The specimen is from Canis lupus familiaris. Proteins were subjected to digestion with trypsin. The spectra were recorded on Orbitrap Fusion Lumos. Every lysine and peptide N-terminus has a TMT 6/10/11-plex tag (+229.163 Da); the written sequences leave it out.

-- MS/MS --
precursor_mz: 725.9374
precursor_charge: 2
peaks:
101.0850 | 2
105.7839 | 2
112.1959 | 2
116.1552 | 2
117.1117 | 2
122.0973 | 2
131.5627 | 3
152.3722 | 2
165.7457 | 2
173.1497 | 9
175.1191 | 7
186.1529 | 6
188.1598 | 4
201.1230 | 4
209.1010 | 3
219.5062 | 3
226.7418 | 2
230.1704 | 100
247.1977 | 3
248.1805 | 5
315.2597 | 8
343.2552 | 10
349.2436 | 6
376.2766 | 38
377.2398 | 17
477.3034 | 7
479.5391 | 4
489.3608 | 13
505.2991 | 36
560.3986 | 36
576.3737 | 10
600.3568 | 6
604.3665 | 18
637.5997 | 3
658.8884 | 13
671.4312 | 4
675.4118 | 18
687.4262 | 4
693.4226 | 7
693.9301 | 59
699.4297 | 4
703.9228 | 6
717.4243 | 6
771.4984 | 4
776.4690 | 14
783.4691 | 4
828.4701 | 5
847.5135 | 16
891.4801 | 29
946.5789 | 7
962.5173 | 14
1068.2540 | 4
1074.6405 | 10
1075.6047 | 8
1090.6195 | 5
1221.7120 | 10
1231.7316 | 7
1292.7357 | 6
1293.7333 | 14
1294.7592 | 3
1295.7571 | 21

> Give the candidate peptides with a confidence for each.
FQVATDALK
How sure: 99%
Alternatives: none found

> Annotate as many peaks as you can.
y1 +K at 376.2766, y2 +L at 489.3608, y3 +A at 560.3986, y5 +TD at 776.4690, y6 +A at 847.5135, y7 +V at 946.5789, y8 +Q at 1074.6405, b1 +F at 377.2398, b2 +Q at 505.2991, b3 +V at 604.3665, b6 +ATD at 891.4801, b7 +A at 962.5173, b8 +L at 1075.6047, a1 at 349.2436, a2 at 477.3034, a3 at 576.3737, precursor-NH3++ at 717.4243, whole tag at 230.1704

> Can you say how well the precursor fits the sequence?
From the calculated m/z, 725.9371, an error of +0.4 ppm follows.